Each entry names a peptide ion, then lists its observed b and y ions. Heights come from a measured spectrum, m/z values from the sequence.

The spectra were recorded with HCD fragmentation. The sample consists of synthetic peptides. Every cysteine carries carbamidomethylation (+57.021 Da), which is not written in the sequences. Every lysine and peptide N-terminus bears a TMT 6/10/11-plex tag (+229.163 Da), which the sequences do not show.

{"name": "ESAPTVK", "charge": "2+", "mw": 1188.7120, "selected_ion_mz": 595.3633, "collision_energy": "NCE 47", "mzs": [359.213, 376.276, 446.245, 475.344, 517.282, 576.392, 614.335, 673.445, 715.382, 744.482, 814.451, 831.514], "intensities": [55.0, 82.0, 100.0, 19.0, 37.0, 8.0, 3.0, 27.0, 10.0, 5.0, 5.0, 5.0], "ann": ["b1+", "y1+", "b2+", "y2+", "b3+", "y3+", "b4+", "y4+", "b5+", "y5+", "b6+", "y6+"]}

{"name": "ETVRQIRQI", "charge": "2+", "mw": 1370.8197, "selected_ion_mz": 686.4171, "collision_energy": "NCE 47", "mzs": [132.102, 260.160, 358.219, 359.213, 416.262, 422.248, 460.260, 478.790, 507.314, 529.346, 556.841, 559.329, 620.870, 657.404, 715.430, 956.573], "intensities": [5.4, 6.8, 36.5, 89.2, 35.1, 21.6, 100.0, 9.5, 4.1, 13.5, 62.2, 75.7, 16.2, 29.7, 31.1, 29.7], "ann": ["y1+", "y2+", "b4++", "b1+", "y3+", "b5++", "b2+", "b6++", "y8++", "y4+", "b7++", "b3+", "b8++", "y5+", "b4+", "b6+"]}

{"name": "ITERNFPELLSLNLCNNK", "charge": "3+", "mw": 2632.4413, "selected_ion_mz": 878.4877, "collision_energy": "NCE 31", "mzs": [343.254, 365.226, 376.276, 382.700, 422.248, 439.242, 490.319, 495.782, 496.263, 544.309, 573.345, 596.321, 604.362, 608.830, 665.372, 721.914, 764.392, 765.430, 821.972, 843.489, 877.476, 935.535, 990.557, 991.519, 1015.551, 1031.059, 1072.572, 1104.603, 1146.104, 1191.635, 1216.652, 1304.719, 1329.736, 1417.803, 1442.820, 1529.853, 1642.937, 1643.899], "intensities": [16.0, 8.0, 36.0, 12.0, 12.0, 8.0, 28.0, 12.0, 8.0, 4.0, 8.0, 4.0, 48.0, 56.0, 40.0, 68.0, 100.0, 100.0, 48.0, 8.0, 48.0, 52.0, 12.0, 76.0, 20.0, 8.0, 12.0, 24.0, 20.0, 44.0, 12.0, 12.0, 8.0, 12.0, 12.0, 8.0, 8.0, 12.0], "ann": ["b1+", "b4++", "y1+", "y4++", "b5++", "y5++", "y2+", "b6++", "y6++", "b7++", "b3+", "y8++", "y3+", "b8++", "b9++", "b10++", "y4+", "b11++", "b12++", "b5+", "y5+", "b14++", "b6+", "y6+", "b15++", "y15++", "b16++", "y7+", "y17++", "y8+", "b8+", "y9+", "b9+", "y10+", "b10+", "b11+", "b12+", "y12+"]}

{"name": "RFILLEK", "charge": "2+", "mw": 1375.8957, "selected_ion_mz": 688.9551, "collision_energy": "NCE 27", "mzs": [376.276, 386.271, 501.321, 505.318, 533.340, 618.402, 646.424, 731.486, 759.508, 844.570, 872.592, 991.639, 1001.635], "intensities": [100.0, 75.0, 5.0, 34.0, 15.0, 39.0, 14.0, 40.0, 14.0, 38.0, 20.0, 90.0, 67.0], "ann": ["y1+", "b1+", "b6++", "y2+", "b2+", "y3+", "b3+", "y4+", "b4+", "y5+", "b5+", "y6+", "b6+"]}

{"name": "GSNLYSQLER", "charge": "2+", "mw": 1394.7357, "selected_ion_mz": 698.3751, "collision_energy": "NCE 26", "mzs": [175.119, 287.192, 304.162, 374.224, 488.267, 545.304, 601.351, 632.336, 764.414, 795.400, 851.446, 908.484, 979.505, 1022.527, 1092.589, 1109.559, 1221.631], "intensities": [100.0, 13.0, 7.0, 10.0, 21.0, 5.0, 51.0, 15.0, 53.0, 15.0, 24.0, 10.0, 53.0, 10.0, 28.0, 13.0, 74.0], "ann": ["y1+", "b1+", "y2+", "b2+", "b3+", "y4+", "b4+", "y5+", "b5+", "y6+", "b6+", "y7+", "b7+", "y8+", "b8+", "y9+", "b9+"]}

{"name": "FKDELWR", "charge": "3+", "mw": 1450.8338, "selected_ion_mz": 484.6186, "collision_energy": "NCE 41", "mzs": [175.119, 361.198, 367.752, 377.239, 425.265, 474.282, 489.787, 538.309, 546.329, 603.325, 718.352], "intensities": [100.0, 15.0, 5.0, 13.0, 94.0, 22.0, 84.0, 10.0, 16.0, 53.0, 13.0], "ann": ["y1+", "y2+", "b2++", "b1+", "b3++", "y3+", "b4++", "y6++", "b5++", "y4+", "y5+"]}

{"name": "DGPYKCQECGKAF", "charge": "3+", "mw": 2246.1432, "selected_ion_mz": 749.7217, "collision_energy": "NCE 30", "mzs": [345.197, 402.219, 510.300, 590.315, 594.381, 651.403, 654.345, 662.335, 718.866, 793.415, 798.881, 811.433, 923.473, 940.476, 951.984, 1068.535, 1228.565], "intensities": [87.0, 17.0, 27.0, 15.0, 5.0, 18.0, 33.0, 8.0, 51.0, 19.0, 12.0, 31.0, 14.0, 16.0, 100.0, 9.0, 12.0], "ann": ["b1+", "b2+", "b5++", "b6++", "y3+", "y4+", "b7++", "b4+", "b8++", "y9++", "b9++", "y5+", "y11++", "y6+", "y12++", "y7+", "y8+"]}

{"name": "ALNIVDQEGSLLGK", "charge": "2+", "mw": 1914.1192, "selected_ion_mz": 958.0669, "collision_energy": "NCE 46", "mzs": [301.207, 376.276, 414.291, 433.297, 528.334, 546.381, 641.418, 659.465, 740.487, 746.497, 803.519, 855.514, 983.572], "intensities": [100.0, 15.0, 50.0, 28.0, 85.0, 11.0, 17.0, 3.0, 5.0, 1.0, 3.0, 10.0, 2.0], "ann": ["b1+", "y1+", "b2+", "y2+", "b3+", "y3+", "b4+", "y4+", "b5+", "y5+", "y6+", "b6+", "b7+"]}

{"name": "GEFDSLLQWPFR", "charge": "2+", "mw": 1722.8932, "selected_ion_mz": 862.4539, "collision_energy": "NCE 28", "mzs": [175.119, 416.234, 419.240, 678.330, 846.462, 878.446, 991.530, 1046.578, 1119.588, 1161.605, 1305.668, 1308.674], "intensities": [25.0, 23.0, 30.0, 100.0, 15.0, 25.0, 18.0, 83.0, 36.0, 14.0, 23.0, 12.0], "ann": ["y1+", "b2+", "y3+", "b4+", "y6+", "b6+", "b7+", "y8+", "b8+", "y9+", "b9+", "y10+"]}

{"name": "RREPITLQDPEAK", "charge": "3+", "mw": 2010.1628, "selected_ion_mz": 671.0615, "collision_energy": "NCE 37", "mzs": [271.690, 336.211, 337.208, 376.276, 441.280, 447.313, 491.803, 542.372, 548.345, 576.355, 612.375, 669.888, 670.885, 673.408, 782.936, 788.435, 813.457, 916.494, 1338.769, 1340.762], "intensities": [6.0, 2.0, 4.0, 17.0, 3.0, 15.0, 4.0, 4.0, 4.0, 6.0, 10.0, 100.0, 56.0, 74.0, 2.0, 6.0, 2.0, 2.0, 2.0, 2.0], "ann": ["b2++", "b3++", "y4++", "y1+", "b5++", "y2+", "b6++", "b2+", "b7++", "y3+", "b8++", "b9++", "y10++", "y4+", "b11++", "y5+", "y12++", "y6+", "b9+", "y10+"]}

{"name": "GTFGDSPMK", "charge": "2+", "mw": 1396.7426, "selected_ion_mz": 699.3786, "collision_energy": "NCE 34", "mzs": [287.192, 376.276, 388.239, 507.316, 535.308, 592.329, 604.369, 691.401, 707.356, 794.388, 806.428, 863.449, 891.441, 1010.518, 1022.481, 1111.566], "intensities": [14.0, 30.0, 18.0, 12.0, 13.0, 6.0, 37.0, 88.0, 100.0, 20.0, 5.0, 13.0, 2.0, 8.0, 7.0, 3.0], "ann": ["b1+", "y1+", "b2+", "y2+", "b3+", "b4+", "y3+", "y4+", "b5+", "b6+", "y5+", "y6+", "b7+", "y7+", "b8+", "y8+"]}